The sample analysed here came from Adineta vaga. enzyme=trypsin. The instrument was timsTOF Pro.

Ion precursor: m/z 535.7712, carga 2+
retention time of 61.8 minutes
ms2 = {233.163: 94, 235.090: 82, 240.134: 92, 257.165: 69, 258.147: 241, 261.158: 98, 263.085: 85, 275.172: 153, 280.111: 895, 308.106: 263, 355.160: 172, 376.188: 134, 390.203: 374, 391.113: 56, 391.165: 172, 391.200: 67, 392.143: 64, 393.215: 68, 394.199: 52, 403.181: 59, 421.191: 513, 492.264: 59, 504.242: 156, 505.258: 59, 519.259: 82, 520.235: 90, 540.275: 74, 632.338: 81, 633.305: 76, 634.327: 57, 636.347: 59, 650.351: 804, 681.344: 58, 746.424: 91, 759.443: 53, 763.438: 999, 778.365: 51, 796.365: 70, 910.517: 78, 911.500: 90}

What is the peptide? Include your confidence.
1. C[+57.0215]FLLFDQK, 98%

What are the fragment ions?
275.172  y2
390.203  y3
650.351  y5
763.438  y6
910.517  y7
308.106  b2
421.191  b3
681.344  b5
796.365  b6
258.147  y2-NH3
519.259  y4-H2O
520.235  y4-NH3
632.338  y5-H2O
403.181  b3-H2O
778.365  b6-H2O
280.111  a2
233.163  int(FL-CO)
261.158  int(FL)
376.188  int(LFD)
391.165  int(FDQ)

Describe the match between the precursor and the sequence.
The computed m/z is 535.7706; the error is therefore +1.1 ppm.